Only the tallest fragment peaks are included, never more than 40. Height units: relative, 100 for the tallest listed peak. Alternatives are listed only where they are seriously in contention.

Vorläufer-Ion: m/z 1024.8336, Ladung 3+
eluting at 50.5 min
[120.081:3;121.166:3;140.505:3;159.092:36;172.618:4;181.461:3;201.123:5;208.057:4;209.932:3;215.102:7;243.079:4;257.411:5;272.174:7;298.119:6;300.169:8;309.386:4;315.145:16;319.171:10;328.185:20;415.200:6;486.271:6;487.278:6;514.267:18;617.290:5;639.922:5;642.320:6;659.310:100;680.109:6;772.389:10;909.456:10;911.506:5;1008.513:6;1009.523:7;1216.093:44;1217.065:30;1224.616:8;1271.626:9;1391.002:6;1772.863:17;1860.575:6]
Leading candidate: VDLWQPSSISYVSEGTVTDVHIPQN[+0.9840]GSR (fair); else VDLWQPSSISYVSEGTVTDVHIPQ[+0.9840]NGSR (speculative)
From protein: Carboxypeptidase A6 (CPA6, Q8N4T0) | Precursor neutral mass: 3071.479 Da
Annotation, assuming the first: [(159.092, "W immonium"), (201.123, "internal SI"), (215.102, "b2"), (272.174, "internal LW-CO"), (300.169, "internal LW"), (315.145, "internal WQ"), (319.171, "y3"), (328.185, "b3"), (415.200, "internal DLW"), (486.271, "a4"), (514.267, "b4"), (642.320, "b5"), (659.310, "y6"), (772.389, "y7"), (909.456, "y8"), (1008.513, "y9"), (1009.523, "y9 isotope"), (1216.093, "y23++"), (1224.616, "y11"), (1271.626, "y24-NH3++")]

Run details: This one is from Homo sapiens. Digestion was done with trypsin. Peptide fragmentation: HCD.